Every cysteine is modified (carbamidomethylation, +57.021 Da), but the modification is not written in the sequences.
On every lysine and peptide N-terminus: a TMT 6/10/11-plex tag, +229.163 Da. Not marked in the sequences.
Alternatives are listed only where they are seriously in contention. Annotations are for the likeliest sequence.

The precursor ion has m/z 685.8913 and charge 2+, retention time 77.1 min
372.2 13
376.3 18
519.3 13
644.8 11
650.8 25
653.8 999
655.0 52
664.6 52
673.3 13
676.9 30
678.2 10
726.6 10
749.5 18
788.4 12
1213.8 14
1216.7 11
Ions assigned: 376.3 -> y1; 372.2 -> b2; 519.3 -> b3; 749.5 -> b5; 676.9 -> precursor-H2O++
What it could be:
1) AAFTEM[+15.9949]VK, 0.80
Measured neutral mass: 1369.768 Da

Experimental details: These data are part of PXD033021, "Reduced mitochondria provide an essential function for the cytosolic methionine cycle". Sample: Paratrimastix pyriformis. Experimental condition: material: cells; tmt channels: differential centrifugation subcellular fractions (LOPIT). Digestion protease: trypsin. Acquired on Orbitrap Fusion with CID. The fragment scans are low resolution (about ±0.5 m/z).